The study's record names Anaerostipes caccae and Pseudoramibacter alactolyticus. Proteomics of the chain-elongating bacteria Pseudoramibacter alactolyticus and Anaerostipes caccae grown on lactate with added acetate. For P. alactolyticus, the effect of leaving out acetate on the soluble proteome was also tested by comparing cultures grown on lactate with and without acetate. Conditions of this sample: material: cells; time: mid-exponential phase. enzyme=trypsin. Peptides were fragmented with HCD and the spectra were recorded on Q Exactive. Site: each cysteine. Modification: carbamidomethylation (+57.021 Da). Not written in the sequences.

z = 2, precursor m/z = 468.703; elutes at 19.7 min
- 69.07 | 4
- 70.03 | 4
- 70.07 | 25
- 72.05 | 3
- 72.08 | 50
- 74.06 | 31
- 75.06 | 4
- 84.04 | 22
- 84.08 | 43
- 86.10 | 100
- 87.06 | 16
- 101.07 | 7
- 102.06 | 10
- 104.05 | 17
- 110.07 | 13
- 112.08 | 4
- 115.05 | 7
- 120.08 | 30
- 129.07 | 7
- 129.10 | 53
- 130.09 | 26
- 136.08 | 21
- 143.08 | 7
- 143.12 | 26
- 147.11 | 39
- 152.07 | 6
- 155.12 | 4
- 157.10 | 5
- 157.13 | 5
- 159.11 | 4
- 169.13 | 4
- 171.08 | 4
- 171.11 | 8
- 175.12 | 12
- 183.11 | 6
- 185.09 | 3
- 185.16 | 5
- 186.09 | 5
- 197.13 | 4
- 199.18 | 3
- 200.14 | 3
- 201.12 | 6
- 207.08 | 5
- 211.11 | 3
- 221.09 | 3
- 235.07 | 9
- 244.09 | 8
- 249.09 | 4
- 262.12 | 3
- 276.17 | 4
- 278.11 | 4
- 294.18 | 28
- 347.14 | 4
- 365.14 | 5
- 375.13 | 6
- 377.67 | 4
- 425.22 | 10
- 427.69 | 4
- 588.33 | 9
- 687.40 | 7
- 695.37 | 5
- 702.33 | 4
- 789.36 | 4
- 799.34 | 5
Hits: {"M(ox)SNYMFK": 0.99}
Modified residues: oxidation on M1
Chemical formula: C41H61N9O12S2
Monoisotopic mass: 935.3881 Da
Share of listed intensity explained: 40%
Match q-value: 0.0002
From protein: Phosphoribosylaminoimidazole-succinocarboxamide synthase (purC, B0MBN9)
Location: 53-59
Protein's organism: Anaerostipes caccae
Measured neutral mass: 935.391 Da
Ion assignments: 129.10 is y1-H2O, 84.08 is imm(K-NH3), 147.11 is y1, 120.08 is imm(F), 294.18 is y2, 130.09 is y1-NH3, 136.08 is imm(Y), 104.05 is imm(M), 87.06 is imm(N), 425.22 is y3, 235.07 is b2, 365.14 is SNY internal, 207.08 is a2, 276.17 is y2-H2O, 789.36 is y6, 347.14 is SNY-H2O internal, 702.33 is y5, 171.08 is b2-CH4SO